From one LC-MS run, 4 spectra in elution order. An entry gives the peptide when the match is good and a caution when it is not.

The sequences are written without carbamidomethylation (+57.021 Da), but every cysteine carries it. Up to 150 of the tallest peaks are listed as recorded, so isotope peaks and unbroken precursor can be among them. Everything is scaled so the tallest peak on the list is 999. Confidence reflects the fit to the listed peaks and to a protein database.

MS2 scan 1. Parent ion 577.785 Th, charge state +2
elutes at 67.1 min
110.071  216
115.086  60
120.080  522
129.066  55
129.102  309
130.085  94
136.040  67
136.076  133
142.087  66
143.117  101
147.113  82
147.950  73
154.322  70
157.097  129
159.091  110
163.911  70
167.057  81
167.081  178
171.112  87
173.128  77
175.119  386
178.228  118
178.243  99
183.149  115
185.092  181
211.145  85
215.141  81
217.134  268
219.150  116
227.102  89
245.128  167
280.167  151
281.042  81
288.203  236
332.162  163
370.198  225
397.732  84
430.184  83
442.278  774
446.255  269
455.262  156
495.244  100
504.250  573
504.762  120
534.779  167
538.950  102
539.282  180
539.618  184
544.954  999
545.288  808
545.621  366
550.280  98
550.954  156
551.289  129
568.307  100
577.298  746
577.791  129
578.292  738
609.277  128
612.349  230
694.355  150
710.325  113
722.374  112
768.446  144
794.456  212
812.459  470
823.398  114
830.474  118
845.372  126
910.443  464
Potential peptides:
#1 FPSLTS(ph)PGLR (confidence 0.95)
Matched peaks:
175.119: y1
288.203: y2
442.278: y4
609.277: y5
710.325: y6
910.443: y8
504.250: y9^2
245.128: b2
332.162: b3
612.349: y6-H3PO4
812.459: y8-H3PO4
455.262: y9-H3PO4^2
495.244: y9-H2O^2
217.134: a2
120.080: imm. F

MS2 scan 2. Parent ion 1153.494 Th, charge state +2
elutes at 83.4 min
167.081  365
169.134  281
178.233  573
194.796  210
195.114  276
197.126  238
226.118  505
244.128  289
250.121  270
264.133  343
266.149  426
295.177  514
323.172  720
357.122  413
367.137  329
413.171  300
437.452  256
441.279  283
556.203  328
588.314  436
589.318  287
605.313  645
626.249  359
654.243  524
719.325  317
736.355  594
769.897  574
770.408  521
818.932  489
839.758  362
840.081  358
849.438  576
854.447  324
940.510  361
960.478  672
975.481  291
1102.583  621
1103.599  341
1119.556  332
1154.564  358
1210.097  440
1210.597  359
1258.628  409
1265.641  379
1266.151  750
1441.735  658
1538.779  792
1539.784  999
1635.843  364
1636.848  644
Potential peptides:
#1 (pyro)-QMNM(ox)S(ph)PPPGNAGPVIMSLEEK (confidence 0.90)
Matched peaks:
605.313: y5
736.355: y6
849.438: y7
1102.583: y10
1441.735: y14
1538.779: y15
769.897: y15^2
1635.843: y16
357.122: b3
719.325: y6-NH3
226.118: internal AGP
1539.784: y15+i
1636.848: y16+i

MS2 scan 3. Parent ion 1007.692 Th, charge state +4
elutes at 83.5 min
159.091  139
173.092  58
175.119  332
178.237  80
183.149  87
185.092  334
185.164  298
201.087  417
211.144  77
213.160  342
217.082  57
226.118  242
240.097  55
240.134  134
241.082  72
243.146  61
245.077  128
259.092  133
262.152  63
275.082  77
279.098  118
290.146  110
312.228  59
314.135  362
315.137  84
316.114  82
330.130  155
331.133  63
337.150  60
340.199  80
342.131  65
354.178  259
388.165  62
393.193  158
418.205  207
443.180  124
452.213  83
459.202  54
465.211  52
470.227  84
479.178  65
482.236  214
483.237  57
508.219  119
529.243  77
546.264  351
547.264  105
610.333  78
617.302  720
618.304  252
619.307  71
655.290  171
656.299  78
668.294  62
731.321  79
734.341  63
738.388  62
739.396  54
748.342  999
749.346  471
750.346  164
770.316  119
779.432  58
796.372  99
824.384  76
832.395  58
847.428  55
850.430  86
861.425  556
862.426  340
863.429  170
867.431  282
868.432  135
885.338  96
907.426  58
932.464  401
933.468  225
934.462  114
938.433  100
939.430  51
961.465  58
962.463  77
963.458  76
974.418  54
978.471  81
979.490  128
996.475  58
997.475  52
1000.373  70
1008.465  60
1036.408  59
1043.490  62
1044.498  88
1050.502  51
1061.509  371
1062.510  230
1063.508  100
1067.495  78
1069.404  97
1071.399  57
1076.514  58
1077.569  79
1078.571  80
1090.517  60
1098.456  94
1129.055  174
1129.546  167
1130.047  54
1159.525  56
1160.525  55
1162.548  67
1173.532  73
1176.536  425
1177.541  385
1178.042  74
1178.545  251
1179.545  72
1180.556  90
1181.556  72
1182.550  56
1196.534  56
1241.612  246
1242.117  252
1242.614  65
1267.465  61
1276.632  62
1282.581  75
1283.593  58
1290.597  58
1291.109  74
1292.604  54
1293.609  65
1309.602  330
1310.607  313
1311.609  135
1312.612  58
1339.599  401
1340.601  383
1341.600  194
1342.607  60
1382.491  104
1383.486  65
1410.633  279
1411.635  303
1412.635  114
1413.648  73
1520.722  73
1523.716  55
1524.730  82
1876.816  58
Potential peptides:
#1 (ac)-AAEEPQQQKQEPLGSDS(ph)EGVNCLAYDEAIMAQQDR (confidence 0.55)
#2 (ac)-AAEEPQQQKQEPLGS(ph)DSEGVNCLAYDEAIMAQQDR (confidence 0.40)
Positional isomers that this scan does not fully resolve.
Matched peaks for the leading candidate:
175.119: y1
290.146: y2
418.205: y3
546.264: y4
617.302: y5
748.342: y6
861.425: y7
932.464: y8
1061.509: y9
1176.536: y10
1339.599: y11
1410.633: y12
1523.716: y13
185.092: b2
314.135: b3
443.180: b4
668.294: b6
1180.556: b10
1309.602: b11
832.395: b15^2
529.243: y4-NH3
731.321: y6-NH3
1043.490: y9-H2O
1162.548: b10-H2O
173.092: internal AE-CO
183.149: internal PL-CO
201.087: internal AE
211.144: internal PL
217.082: internal DE-CO
226.118: internal PQ
241.082: internal EE-H2O
245.077: internal DE
259.092: internal EE
275.082: internal NC
279.098: internal YD
316.114: internal DEA
330.130: internal AEE
354.178: internal PQQ
388.165: internal NCL
459.202: internal NCLA
470.227: internal PLGSD
479.178: internal AYDE
482.236: internal PQQQ
610.333: internal PQQQK
738.388: internal PQQQKQ
315.137: b3+i
331.133: internal AEE+i
483.237: internal PQQQ+i
547.264: y4+i
618.304: y5+i
619.307: y5+2i
739.396: internal PQQQKQ+i
749.346: y6+i
750.346: y6+2i
862.426: y7+i
863.429: y7+2i
933.468: y8+i
1062.510: y9+i
1063.508: y9+2i
1177.541: y10+i
1178.545: y10+2i
1179.545: y10+3i
1181.556: b10+i
1182.550: b10+2i
1310.607: b11+i
1311.609: b11+2i
1312.612: b11+3i
1340.601: y11+i
1341.600: y11+2i
1342.607: y11+3i
1411.635: y12+i
1412.635: y12+2i
1413.648: y12+3i
1524.730: y13+i

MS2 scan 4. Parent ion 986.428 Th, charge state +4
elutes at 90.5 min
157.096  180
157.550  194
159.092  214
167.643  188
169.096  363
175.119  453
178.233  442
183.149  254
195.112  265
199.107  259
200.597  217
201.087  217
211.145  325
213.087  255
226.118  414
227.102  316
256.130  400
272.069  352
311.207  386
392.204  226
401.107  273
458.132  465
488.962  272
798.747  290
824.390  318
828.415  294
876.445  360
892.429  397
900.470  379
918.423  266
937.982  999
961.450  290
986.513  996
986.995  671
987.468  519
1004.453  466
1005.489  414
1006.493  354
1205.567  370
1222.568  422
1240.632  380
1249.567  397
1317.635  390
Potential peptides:
#1 (pyro)-QCEGITS(ph)PEGSKSIVEGIIEEEEEDEEGSESVNKR (confidence 0.35)
#2 (pyro)-QCEGITSPEGSKS(ph)IVEGIIEEEEEDEEGSESVNKR (confidence 0.10)
#3 (pyro)-QCEGITSPEGS(ph)KSIVEGIIEEEEEDEEGSESVNKR (confidence 0.10)
Positional isomers that this scan does not fully resolve.
Matched peaks for the leading candidate:
175.119: y1
876.445: y8
1005.489: y9
1249.567: y11
1004.453: y17^2
272.069: b2
401.107: b3
458.132: b4
1006.493: y9+i

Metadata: Taxon: Mus musculus. Sample conditions: strain: C57; material: sensorimotor cortex homogenate; treatment: alpha-synuclein preformed fibrils; time: 3 months post-injection; extract: phosphopeptide enrichment (PolyMAC). Proteins were proteolysed with trypsin. Instrument = Orbitrap Fusion Lumos; fragmentation = HCD.